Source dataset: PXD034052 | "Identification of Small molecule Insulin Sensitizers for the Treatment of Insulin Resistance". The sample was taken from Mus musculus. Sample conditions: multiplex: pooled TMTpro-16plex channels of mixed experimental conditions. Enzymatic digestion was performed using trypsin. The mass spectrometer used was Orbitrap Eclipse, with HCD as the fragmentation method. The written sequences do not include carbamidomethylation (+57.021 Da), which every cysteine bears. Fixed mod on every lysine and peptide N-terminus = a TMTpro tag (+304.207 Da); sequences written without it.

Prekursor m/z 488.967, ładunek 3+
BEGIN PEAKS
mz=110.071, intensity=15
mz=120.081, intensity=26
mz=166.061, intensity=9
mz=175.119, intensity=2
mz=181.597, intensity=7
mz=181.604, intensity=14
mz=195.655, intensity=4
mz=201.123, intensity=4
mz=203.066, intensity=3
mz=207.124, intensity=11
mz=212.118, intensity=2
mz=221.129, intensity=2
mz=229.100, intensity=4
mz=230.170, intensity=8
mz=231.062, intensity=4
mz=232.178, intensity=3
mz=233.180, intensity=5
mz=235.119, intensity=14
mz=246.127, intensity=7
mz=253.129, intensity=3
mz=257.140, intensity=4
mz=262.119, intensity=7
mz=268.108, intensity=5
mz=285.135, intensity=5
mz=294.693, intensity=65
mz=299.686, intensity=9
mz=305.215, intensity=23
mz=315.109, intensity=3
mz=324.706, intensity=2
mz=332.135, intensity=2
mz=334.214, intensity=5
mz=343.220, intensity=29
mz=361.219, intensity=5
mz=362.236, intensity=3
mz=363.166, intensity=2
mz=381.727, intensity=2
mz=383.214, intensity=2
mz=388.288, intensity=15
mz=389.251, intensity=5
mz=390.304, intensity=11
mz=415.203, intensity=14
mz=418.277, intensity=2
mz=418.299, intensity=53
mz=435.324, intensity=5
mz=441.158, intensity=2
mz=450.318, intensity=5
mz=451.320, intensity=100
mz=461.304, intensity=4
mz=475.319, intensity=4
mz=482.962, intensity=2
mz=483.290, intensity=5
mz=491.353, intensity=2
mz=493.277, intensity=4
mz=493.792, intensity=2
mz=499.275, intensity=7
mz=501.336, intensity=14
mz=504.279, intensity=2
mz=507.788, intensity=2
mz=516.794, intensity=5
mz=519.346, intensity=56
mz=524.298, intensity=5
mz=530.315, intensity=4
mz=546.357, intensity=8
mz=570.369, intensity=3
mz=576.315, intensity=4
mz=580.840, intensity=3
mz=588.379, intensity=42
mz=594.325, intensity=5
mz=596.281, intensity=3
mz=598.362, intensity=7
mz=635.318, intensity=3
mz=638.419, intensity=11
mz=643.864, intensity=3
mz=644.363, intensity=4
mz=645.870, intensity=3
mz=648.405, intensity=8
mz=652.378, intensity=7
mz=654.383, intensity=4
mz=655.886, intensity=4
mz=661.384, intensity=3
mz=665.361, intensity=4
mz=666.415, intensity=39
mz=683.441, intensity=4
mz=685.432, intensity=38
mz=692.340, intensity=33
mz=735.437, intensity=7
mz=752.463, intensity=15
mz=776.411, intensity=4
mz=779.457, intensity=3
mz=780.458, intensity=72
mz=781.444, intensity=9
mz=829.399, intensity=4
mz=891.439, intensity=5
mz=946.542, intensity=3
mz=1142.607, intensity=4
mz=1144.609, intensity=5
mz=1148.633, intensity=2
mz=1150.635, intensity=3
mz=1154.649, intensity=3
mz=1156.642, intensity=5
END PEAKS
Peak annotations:
451.320 y(1)
588.379 y(2)
294.693 y(2)^2
685.432 y(3)
343.220 y(3)^2
946.542 y(5)
524.298 y(6)^2
418.299 b(1)
519.346 b(2)
666.415 b(3)
780.458 b(4)
507.788 b(6)^2
570.369 y(2)-H2O
501.336 b(2)-H2O
648.405 b(3)-H2O
499.275 b(6)-NH3^2
390.304 a(1)
491.353 a(2)
638.419 a(3)
752.463 a(4)
482.962 precursor-H2O^3
483.290 precursor-NH3^3
207.124 int(PH-CO)
235.119 int(PH)
262.119 int(FN)
363.166 int(TFN)
110.071 imm H
120.081 imm F
305.215 tag ion
Interpretation: LTFNPHK (very strong)
Modified residues: only the fixed ones
Matched intensity: 65%
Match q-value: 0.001
Termini: one end was not made by the enzyme
Order not fixed by the main ion series: none